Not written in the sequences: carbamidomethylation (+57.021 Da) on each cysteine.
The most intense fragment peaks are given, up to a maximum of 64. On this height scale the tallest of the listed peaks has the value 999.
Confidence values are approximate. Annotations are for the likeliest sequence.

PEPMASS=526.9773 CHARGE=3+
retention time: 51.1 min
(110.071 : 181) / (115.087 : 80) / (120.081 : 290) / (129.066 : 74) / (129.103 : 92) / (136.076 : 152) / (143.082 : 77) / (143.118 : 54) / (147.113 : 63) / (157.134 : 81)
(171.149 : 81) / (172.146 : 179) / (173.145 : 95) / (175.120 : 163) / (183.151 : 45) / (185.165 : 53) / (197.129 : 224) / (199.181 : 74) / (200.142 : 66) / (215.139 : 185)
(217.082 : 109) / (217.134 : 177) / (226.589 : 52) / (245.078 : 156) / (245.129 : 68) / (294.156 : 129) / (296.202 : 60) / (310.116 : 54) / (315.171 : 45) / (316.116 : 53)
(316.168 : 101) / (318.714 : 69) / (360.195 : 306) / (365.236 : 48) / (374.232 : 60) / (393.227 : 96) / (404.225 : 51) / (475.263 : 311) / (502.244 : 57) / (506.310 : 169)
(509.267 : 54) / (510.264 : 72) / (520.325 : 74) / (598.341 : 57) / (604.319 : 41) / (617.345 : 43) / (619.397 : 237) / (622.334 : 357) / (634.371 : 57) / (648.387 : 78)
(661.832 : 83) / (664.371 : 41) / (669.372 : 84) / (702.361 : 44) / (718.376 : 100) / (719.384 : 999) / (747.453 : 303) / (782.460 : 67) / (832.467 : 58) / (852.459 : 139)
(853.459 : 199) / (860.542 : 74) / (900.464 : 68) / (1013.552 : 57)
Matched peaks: 110.071 [imm(H)]; 120.081 [imm(F)]; 129.103 [a2]; 175.120 [y1]; 217.134 [int PF-CO]; 245.129 [int PF]; 294.156 [b3]; 316.168 [int PFA]; 360.195 [y6++]; 374.232 [b7++]; 393.227 [b4]; 404.225 [y3]; 475.263 [y4]; 506.310 [b5]; 604.319 [y5-H2O]; 619.397 [b6]; 622.334 [y5]; 634.371 [y11-H2O++]; 702.361 [y6-NH3]; 719.384 [y6]; 747.453 [b7]; 832.467 [y7]; 860.542 [b8]
Ranking:
1. VGHVLLQLPFATQR	almost certain, 99%
Formula: C73H119N21O18
Intensity explained: 55%
Measured neutral mass: 1577.910 Da

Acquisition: The sample analysed here came from Arabidopsis thaliana. Sample conditions: strain: Col-0; genotype: wild type; treatment: 15N metabolic labelling. Enzyme: trypsin. Data were collected with HCD fragmentation on Orbitrap Exploris 240.